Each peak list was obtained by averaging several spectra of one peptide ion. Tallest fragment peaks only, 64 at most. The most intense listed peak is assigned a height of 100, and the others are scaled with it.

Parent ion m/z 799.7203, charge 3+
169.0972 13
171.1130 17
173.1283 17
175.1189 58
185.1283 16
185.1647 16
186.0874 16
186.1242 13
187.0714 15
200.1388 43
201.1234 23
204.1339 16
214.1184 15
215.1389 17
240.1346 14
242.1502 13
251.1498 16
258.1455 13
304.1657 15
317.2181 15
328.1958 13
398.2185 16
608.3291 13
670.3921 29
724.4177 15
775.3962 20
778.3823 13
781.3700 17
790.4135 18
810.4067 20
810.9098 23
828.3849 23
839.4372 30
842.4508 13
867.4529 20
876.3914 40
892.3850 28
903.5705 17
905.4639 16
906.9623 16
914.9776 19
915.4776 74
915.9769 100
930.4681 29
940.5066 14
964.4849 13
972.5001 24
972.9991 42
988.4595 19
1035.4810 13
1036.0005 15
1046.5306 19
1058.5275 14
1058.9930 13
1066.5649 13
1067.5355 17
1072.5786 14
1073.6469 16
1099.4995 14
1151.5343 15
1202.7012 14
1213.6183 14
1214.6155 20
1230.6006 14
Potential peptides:
1. AKQDLEM(ox)EALTFKPEEWGMK - tentative
Peak assignments: 876.3914 y7 | 1151.5343 y9 | 1035.4810 y17²⁺ | 1099.4995 y18²⁺ | 200.1388 b2 | 328.1958 b3 | 778.3823 p-CH4SO³⁺

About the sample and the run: The sample was prepared from Escherichia coli. MS2 fragmentation method: HCD.